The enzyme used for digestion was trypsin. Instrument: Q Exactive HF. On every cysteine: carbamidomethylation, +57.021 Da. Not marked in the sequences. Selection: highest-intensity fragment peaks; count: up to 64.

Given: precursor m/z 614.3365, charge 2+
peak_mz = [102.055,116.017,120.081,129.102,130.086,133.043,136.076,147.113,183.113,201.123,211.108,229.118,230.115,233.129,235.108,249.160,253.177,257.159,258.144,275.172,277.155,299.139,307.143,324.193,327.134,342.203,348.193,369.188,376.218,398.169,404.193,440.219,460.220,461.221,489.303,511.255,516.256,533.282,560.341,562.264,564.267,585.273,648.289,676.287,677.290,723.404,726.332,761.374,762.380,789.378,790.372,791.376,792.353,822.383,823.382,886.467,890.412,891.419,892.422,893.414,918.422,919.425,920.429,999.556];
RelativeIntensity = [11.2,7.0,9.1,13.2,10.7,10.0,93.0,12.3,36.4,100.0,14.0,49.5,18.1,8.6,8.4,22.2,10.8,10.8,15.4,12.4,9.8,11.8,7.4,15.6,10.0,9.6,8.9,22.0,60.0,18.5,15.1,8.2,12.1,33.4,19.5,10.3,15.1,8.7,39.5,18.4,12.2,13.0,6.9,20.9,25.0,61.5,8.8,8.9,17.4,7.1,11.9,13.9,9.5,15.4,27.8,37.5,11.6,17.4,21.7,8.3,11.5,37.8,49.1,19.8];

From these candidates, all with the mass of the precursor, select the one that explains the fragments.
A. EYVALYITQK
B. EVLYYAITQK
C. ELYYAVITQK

Option B. Matching the b and y ions to the spectrum gives 4 for A, 10 for B and 4 for C.

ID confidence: 99%
Peaks accounted for: 201.12 -> a2; 136.08 -> Y immonium; 723.40 -> y6; 376.22 -> y3; 229.12 -> b2; 560.34 -> y5; 886.47 -> y7; 249.16 -> int(LY-CO); 999.56 -> y8; 489.30 -> y4; 398.17 -> int(YYA); 230.12 -> int(TQ); 324.19 -> b3-H2O; 258.14 -> y2-NH3; 211.11 -> b2-H2O; 129.10 -> y1-H2O; 275.17 -> y2; 147.11 -> y1; 299.14 -> int(YY-CO); 102.06 -> a1; 257.16 -> y2-H2O; 130.09 -> y1-NH3; 511.26 -> int(LYYA); 327.13 -> int(YY); 277.16 -> int(LY); 342.20 -> b3; 348.19 -> int(YAI); 235.11 -> int(YA); 440.22 -> int(LYY)